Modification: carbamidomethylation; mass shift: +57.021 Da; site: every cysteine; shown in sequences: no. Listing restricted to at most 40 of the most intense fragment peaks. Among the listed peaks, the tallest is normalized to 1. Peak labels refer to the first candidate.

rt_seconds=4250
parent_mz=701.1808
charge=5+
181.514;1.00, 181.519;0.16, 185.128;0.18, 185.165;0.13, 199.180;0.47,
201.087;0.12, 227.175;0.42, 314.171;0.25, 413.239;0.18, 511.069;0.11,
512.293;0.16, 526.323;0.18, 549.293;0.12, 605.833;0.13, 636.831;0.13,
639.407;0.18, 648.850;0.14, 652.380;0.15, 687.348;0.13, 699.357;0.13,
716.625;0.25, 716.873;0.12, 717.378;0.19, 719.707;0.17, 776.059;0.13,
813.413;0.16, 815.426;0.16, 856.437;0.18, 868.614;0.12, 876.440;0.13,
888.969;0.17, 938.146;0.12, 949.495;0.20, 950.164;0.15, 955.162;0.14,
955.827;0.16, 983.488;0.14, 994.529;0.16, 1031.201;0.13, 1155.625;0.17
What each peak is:
- y4, 512.293
- y8, 983.488
- y11²⁺ +SII, 648.850
- y14²⁺ +NNT, 813.413
- y25³⁺, 955.162
- y27³⁺ +EV, 1031.201
- b2 +IL, 227.175
- b6, 639.407
- a2, 199.180
- int IAE, 314.171
- int IAEV, 413.239
Likeliest peptide: ILIAEVPTVAIEHVFMINNTSIIQDEVLSHR (60%)

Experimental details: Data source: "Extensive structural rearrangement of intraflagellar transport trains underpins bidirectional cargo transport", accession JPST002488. Sample from Chlamydomonas reinhardtii. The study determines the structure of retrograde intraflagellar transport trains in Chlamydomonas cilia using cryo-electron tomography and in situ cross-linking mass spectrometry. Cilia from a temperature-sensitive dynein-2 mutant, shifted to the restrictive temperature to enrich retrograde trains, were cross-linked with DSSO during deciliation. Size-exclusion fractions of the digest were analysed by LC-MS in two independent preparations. The sample: strain: CC-4422 (dhc1b-3, mt+); genotype: dhc1b-3 temperature-sensitive dynein-2 heavy chain mutant; material: cilia; treatment: 34 °C for 10 hours, in situ DSSO cross-linking; medium: Tris-acetate-phosphate (TAP); extract: DSSO cross-linked peptides, size exclusion chromatography fraction; fraction: SEC B2. Protease used: trypsin. MS/MS acquired on Orbitrap Eclipse.